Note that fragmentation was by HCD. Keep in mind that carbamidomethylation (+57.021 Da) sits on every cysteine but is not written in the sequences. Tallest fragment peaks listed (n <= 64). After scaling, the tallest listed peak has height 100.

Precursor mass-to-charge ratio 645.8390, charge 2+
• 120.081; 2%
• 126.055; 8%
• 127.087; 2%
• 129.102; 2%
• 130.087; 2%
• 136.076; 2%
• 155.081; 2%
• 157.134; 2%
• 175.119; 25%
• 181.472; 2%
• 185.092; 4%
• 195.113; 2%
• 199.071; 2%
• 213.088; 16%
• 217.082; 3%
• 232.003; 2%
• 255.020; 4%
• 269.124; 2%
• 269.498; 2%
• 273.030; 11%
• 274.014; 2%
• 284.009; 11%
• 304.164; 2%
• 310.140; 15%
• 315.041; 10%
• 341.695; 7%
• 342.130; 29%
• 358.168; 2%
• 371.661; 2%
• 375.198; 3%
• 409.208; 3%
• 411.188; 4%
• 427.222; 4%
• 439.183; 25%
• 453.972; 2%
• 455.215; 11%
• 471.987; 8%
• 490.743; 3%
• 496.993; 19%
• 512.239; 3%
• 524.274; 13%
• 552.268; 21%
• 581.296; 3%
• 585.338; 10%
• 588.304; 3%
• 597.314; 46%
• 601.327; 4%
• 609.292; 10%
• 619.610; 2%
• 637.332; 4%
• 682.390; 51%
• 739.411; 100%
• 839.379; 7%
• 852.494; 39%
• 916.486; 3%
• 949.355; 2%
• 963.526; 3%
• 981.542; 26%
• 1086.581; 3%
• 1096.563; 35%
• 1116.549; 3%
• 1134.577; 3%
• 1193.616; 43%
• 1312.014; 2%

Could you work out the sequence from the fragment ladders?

Precursor at m/z 645.8390 and 2+, hence neutral mass 1289.663 Da.

We read the y series from the C-terminus, starting from water plus a proton (19.018):
y1 175.119: +156.101 = R
y2 304.164: +129.045 = E
y3 375.198: +71.034 = A
y5 585.338: +210.140 = maybe L/I + P; order not shown
y6 682.390: +97.052 = P
y7 739.411: +57.021 = G
y8 852.494: +113.083 = L/I
y9 981.542: +129.048 = E
y10 1096.563: +115.021 = D
y11 1193.616: +97.053 = P
From the end of the y ladder to the whole peptide (MH+): 97.05 = P

b series, N-terminal end first, starting from the mass of a proton (1.007):
b2 195.113: +194.106 = tentatively P + P
b3 310.140: +115.027 = D
b4 439.183: +129.043 = E
b5 552.268: +113.085 = L/I
b6 609.292: +57.024 = G
b ion 916.486: +307.194 = a gap of unknown composition
b ion 1116.549: +200.063 = maybe A + E; order not shown
What is left from the last b ion to MH+ less water: 156.11 = R

Putting the steps together: PPDELGP[210.140]AER. This is not a full sequence. L = Leu or Ile.

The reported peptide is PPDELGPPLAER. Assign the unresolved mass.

The gap of 210.140 is PL, calculated 210.137.
The peptide's calculated mass is 1289.662 Da.

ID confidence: confident
Marked peaks: {"127.087": "internal GP-CO", "155.081": "internal GP", "175.119": "y1", "185.092": "internal PD-CO", "195.113": "b2", "213.088": "internal PD", "304.164": "y2", "310.140": "b3", "341.695": "y6²⁺", "342.130": "internal PDE", "358.168": "y3-NH3", "375.198": "y3", "411.188": "a4", "439.183": "b4", "455.215": "internal PDEL", "512.239": "internal PDELG", "524.274": "a5", "552.268": "b5", "581.296": "a6", "585.338": "y5", "588.304": "y11-H2O²⁺", "597.314": "y11²⁺", "609.292": "b6", "637.332": "p-NH3²⁺", "682.390": "y6", "739.411": "y7", "852.494": "y8", "916.486": "b9", "963.526": "y9-H2O", "981.542": "y9", "1096.563": "y10", "1116.549": "b11", "1193.616": "y11"}